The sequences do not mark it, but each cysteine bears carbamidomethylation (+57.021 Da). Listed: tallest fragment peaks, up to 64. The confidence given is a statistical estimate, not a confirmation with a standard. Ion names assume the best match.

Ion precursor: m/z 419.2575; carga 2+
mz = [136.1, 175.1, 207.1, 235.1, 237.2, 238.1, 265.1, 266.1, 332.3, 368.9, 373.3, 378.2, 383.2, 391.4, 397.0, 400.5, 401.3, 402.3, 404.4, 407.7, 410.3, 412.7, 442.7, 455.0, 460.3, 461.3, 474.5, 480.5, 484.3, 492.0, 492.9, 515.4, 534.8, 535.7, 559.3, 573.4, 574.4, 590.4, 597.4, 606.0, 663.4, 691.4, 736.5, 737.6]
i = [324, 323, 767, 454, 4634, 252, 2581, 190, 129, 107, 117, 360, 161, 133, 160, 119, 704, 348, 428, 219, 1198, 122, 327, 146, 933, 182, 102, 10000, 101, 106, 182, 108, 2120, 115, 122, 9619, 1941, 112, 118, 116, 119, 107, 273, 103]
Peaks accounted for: {"136.1": "immonium Y", "237.2": "a2", "265.1": "b2", "378.2": "b3", "410.3": "parent-H2O^2", "460.3": "y4", "461.3": "y4 iso1", "573.4": "y5", "574.4": "y5 iso1", "736.5": "y6", "737.6": "y6 iso1"}
Candidate: TYLSLLK (confidence 0.99)
Modifications: none
Molecular formula: C40H68N8O11
Theoretical neutral mass: 836.5008 Da
Error: -0.4 ppm
Backbone bonds with an ion: 3 of 6
Protein match: Active breakpoint cluster region-related protein (A0A8W8K3P3)
Residues: 581-587
Precursor neutral mass: 836.500 Da

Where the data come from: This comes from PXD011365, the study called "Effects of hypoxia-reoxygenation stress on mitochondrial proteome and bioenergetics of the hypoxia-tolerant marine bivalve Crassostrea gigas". The origin of the sample is Magallana gigas. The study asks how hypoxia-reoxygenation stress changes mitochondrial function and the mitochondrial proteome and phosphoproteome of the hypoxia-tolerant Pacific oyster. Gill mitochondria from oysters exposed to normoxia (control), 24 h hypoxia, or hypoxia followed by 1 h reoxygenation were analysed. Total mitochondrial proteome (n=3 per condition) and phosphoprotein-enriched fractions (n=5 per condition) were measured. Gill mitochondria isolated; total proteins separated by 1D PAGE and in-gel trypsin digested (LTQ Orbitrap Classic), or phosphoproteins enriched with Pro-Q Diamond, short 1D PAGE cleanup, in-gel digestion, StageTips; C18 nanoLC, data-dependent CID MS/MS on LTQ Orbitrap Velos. Sample details: material: gill mitochondria; extract: phosphoprotein-enriched mitochondrial proteins. The digest was prepared with trypsin. Fragment masses are of low resolution, good to about 0.5 m/z.